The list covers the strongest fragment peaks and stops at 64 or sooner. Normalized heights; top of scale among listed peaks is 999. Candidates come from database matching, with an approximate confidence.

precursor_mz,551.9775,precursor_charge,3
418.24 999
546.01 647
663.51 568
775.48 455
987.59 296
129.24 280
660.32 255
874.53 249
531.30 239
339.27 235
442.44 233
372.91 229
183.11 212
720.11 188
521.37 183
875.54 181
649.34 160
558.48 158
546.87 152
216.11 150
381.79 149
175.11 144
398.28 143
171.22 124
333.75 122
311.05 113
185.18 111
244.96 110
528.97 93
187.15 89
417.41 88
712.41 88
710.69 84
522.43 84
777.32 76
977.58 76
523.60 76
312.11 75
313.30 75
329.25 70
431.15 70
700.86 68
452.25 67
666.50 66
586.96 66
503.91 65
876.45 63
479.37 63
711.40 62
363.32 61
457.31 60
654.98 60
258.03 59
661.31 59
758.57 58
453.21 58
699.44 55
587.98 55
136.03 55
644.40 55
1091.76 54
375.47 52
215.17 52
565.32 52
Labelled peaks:
m/z 175.11: y1 +R
m/z 418.24: y4 +GGE
m/z 531.30: y5 +L
m/z 660.32: y6 +E
m/z 775.48: y7 +D
m/z 874.53: y8 +V
m/z 987.59: y9 +L
m/z 558.48: y10 2+ +K
m/z 372.91: y10 3+
m/z 663.51: y12 2+ +PL
m/z 720.11: y13 2+ +L
m/z 216.11: b2 +QS
m/z 329.25: b3 +L
m/z 521.37: b5-H2O
m/z 649.34: b6-H2O
m/z 381.79: b7-H2O 2+
m/z 977.58: b9-NH3
m/z 398.28: a4
m/z 546.01: parent-H2O 3+
m/z 522.43: b5-H2O iso1
m/z 661.31: y6 iso1
Candidates, best first:
1) QSLPLKLVDELGGER [high]
Modifications: none
Elemental formula: C72H124N20O24
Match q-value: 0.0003
Order not shown by the fragments: Q1-S2, P4-L5, G12-E14

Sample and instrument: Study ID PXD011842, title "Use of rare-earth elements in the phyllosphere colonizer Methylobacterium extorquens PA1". The analysed material came from Methylorubrum extorquens PA1. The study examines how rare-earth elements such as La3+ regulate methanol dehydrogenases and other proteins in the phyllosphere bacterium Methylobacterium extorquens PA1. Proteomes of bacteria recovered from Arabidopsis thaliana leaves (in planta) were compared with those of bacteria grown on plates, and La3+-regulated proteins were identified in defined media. Recorded for this sample: strain: PA1; material: bacterial cells. Protease: trypsin. Precursors were fragmented using HCD; instrument: Orbitrap Fusion. The fragment scans are low resolution (about ±0.5 m/z).